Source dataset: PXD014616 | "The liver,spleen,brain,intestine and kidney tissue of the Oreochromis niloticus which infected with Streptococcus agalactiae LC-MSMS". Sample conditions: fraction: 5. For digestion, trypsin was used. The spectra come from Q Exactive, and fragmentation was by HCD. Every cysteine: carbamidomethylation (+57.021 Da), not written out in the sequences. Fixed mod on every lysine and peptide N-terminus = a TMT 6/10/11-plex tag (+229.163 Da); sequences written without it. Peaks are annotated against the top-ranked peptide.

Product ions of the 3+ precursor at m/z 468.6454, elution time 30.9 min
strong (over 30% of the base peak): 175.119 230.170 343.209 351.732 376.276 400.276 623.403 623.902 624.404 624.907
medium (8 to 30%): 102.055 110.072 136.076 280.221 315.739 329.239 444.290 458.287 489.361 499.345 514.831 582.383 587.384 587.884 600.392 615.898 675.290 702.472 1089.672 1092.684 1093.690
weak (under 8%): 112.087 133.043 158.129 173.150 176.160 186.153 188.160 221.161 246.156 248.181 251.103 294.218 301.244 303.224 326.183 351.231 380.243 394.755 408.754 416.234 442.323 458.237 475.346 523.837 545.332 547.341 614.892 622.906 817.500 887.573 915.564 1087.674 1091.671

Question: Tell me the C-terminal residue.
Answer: Lysine (K).

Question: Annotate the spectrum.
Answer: 230.170 cleaved tag, 294.218 b1++, 351.732 b2++, 376.276 y1, 380.243 b3++, 408.754 b4++, 458.287 b5++, 489.361 y2, 514.831 b6++, 702.472 y5, 817.500 y6, 887.573 a5, 915.564 b5

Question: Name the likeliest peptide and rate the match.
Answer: KDGGVLK 99%
Apparently also in the isolation window: VAVTEGCDPAR, charge 3, m/z 468.58; its peaks: 175.119 y1, 246.156 y2, 343.209 y3, 400.276 b2, 458.237 y4, 499.345 b3, 600.392 b4, 675.290 y6